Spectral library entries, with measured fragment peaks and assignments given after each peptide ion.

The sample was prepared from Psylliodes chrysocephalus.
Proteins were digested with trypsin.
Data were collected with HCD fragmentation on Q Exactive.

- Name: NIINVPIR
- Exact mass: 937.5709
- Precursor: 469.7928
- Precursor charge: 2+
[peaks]
70.066: 12 "immonium P",
72.081: 13 "immonium V",
84.045: 3,
84.081: 4,
86.097: 58 "immonium L/I",
87.056: 3 "a1+",
88.040: 14,
101.071: 2,
102.055: 2,
104.053: 3,
110.072: 4,
120.081: 22,
127.087: 2,
129.066: 2,
129.102: 6,
130.086: 2,
136.076: 9,
141.102: 8,
143.118: 3,
147.113: 4,
155.117: 7,
157.133: 2,
159.092: 2,
169.097: 9,
171.113: 3,
173.129: 1,
175.119: 13 "y1+",
183.113: 11,
183.149: 4 "int PI-CO",
187.144: 2,
193.097: 1,
197.128: 2 "int VP",
199.181: 6 "int II-CO",
200.139: 100 "a2+",
201.123: 2,
211.144: 5 "int PI",
227.175: 3 "int II",
228.134: 35 "b2+",
229.155: 2,
242.149: 6,
260.139: 2,
267.149: 8,
272.173: 2,
282.181: 7,
290.166: 2,
312.178: 5,
323.671: 10,
339.204: 3,
341.218: 5 "b3+",
368.228: 7 "y3-NH3+",
385.255: 13 "y3+",
399.260: 6,
412.703: 2,
448.231: 2,
461.227: 2,
484.324: 6 "y4+",
549.281: 3,
581.338: 2 "y5-NH3+",
598.367: 31 "y5+",
628.378: 2,
646.335: 10,
711.339: 2,
711.451: 44 "y6+",
834.522: 5
END
Est. probability: 98%

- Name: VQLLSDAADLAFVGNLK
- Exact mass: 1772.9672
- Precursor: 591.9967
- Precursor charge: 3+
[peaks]
127.087: 27,
129.102: 38 "y1-H2O+",
130.086: 23 "y1-NH3+",
136.076: 59,
147.113: 37 "y1+",
159.091: 18,
169.133: 20,
173.128: 18,
175.090: 31,
175.119: 33,
183.149: 14,
185.128: 14,
185.165: 20,
187.144: 33,
197.128: 9,
199.180: 24,
200.139: 18 "a2+",
201.123: 39,
203.084: 14,
213.159: 14,
215.138: 15,
219.148: 22,
227.175: 13,
228.135: 56 "b2+",
233.164: 18,
242.149: 14,
247.144: 15,
260.195: 14 "y2+",
261.159: 13,
283.143: 14,
299.170: 16,
305.115: 16,
339.203: 8 "y6++",
341.144: 16,
341.218: 44 "b3+",
431.262: 66 "y4+",
451.229: 16,
454.301: 23 "b4+",
460.160: 10,
468.764: 17,
530.329: 60 "y5+",
533.306: 26,
564.317: 32,
600.234: 43,
642.781: 43,
656.354: 17 "b6+",
677.398: 100 "y6+",
679.341: 21,
680.370: 31,
690.351: 23,
724.318: 15,
727.393: 26 "b7+",
740.403: 14,
743.340: 20,
748.438: 74 "y7+",
793.450: 14,
794.360: 84,
837.393: 15,
890.412: 13,
893.440: 43,
913.463: 50 "b9+",
936.526: 17,
970.522: 14,
976.544: 18 "y9+"
END
Est. probability: 99%

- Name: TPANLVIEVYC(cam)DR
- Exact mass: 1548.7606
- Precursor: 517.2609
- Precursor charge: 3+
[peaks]
110.072: 5,
120.081: 19,
129.102: 22,
136.076: 56 "immonium Y",
143.117: 5,
147.113: 6,
157.096: 4,
157.133: 10,
159.092: 6,
171.112: 3 "a2+",
173.129: 5,
175.119: 16 "y1+",
183.112: 3,
183.149: 59,
185.128: 7,
185.165: 6,
199.180: 6,
200.139: 5,
201.123: 12,
211.144: 32,
215.138: 4,
227.174: 4,
228.133: 4,
244.166: 9,
246.155: 10,
249.159: 57,
255.145: 7,
272.163: 6,
274.645: 14,
277.154: 15,
307.122: 4 "y4++",
322.187: 15,
350.208: 3,
361.183: 8,
368.237: 5,
370.625: 8,
379.713: 18,
384.184: 3 "b4+",
396.217: 6,
425.726: 6,
450.177: 9 "y3+",
465.885: 6,
474.267: 6,
483.237: 3,
489.282: 5,
497.270: 10 "b5+",
500.263: 3,
531.254: 6,
548.282: 98,
579.315: 3 "b6-NH3+",
591.279: 7,
596.338: 8 "b6+",
605.300: 4,
613.240: 18 "y4+",
648.791: 9,
661.368: 5,
686.334: 4,
689.316: 6,
698.323: 14,
699.409: 4,
712.302: 9 "y5+",
758.419: 100,
833.497: 3,
841.341: 8 "y6+"
END
Est. probability: 99%

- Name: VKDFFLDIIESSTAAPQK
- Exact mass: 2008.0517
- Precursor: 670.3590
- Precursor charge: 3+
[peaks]
147.113: 15 "y1+",
170.092: 10,
173.129: 9,
175.119: 5,
183.149: 12,
199.181: 6,
201.123: 21,
211.144: 12 "b2-NH3+",
215.140: 5,
216.099: 4,
218.096: 6,
226.082: 4,
226.119: 10 "int TAA-H2O",
227.175: 5,
228.134: 4,
229.119: 10,
231.061: 7,
233.165: 5,
235.108: 6,
243.134: 7,
244.094: 7,
244.129: 4 "int TAA",
258.145: 9 "y2-NH3+",
263.103: 5,
276.155: 5,
314.208: 7,
339.240: 5,
357.250: 100,
372.224: 43 "y3+",
378.141: 7,
387.133: 5,
411.261: 6,
433.225: 4 "b7++",
443.261: 13 "y4+",
470.332: 13,
500.215: 4,
514.299: 11 "y5+",
539.305: 8,
556.605: 12,
584.378: 17,
615.347: 12 "y6+",
638.380: 6,
687.383: 4,
702.377: 10 "y7+",
750.415: 6 "b6+",
751.464: 4,
758.416: 6,
761.425: 4,
761.749: 6,
785.880: 7,
789.412: 21 "y8+",
799.436: 4,
834.405: 23,
848.457: 4,
865.445: 20 "b7+",
879.491: 4,
882.439: 5 "y16-H2O++",
886.802: 4,
900.451: 5 "y9-H2O+",
918.459: 19 "y9+",
978.532: 19 "b8+",
999.560: 9,
1031.535: 6 "y10+",
1168.578: 5
END
Est. probability: 99%

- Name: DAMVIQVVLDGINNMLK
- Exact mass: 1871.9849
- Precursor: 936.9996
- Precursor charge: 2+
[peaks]
129.103: 5 "y1-H2O+",
147.113: 8 "y1+",
159.092: 5,
175.119: 6,
183.150: 10,
185.164: 5,
187.071: 11 "b2+",
197.128: 5,
200.139: 6 "int QV-CO",
211.144: 6,
215.139: 8,
228.134: 7 "int QV",
231.116: 5 "int MV",
242.151: 13 "int IQ",
244.092: 10,
245.077: 7,
260.198: 7 "y2+",
273.090: 17,
307.143: 14,
318.112: 100 "b3+",
339.203: 6,
341.218: 14 "int VIQ",
346.183: 14,
389.186: 11 "a4+",
417.180: 77 "b4+",
424.219: 25,
440.285: 8 "int VIQV",
469.193: 6,
493.255: 20,
495.255: 19,
505.280: 9 "y4+",
528.214: 5,
530.266: 18 "b5+",
606.333: 17,
607.329: 5,
608.335: 5,
619.326: 16 "y5+",
644.306: 5,
658.321: 15 "b6+",
677.375: 27,
757.391: 13 "b7+",
758.375: 7,
789.429: 36 "y7+",
790.448: 28,
856.454: 7 "b8+",
857.429: 6,
903.549: 11,
904.455: 32 "y8+",
1017.540: 32 "y9+",
1031.596: 7,
1116.608: 44 "y10+",
1132.655: 13,
1133.637: 6,
1215.676: 29 "y11+",
1246.594: 6,
1247.602: 8,
1266.574: 5,
1279.705: 5,
1326.700: 16 "y12-NH3+",
1343.740: 24 "y12+",
1393.751: 6,
1456.822: 18 "y13+",
1517.882: 5,
1567.787: 6
END
Est. probability: 99%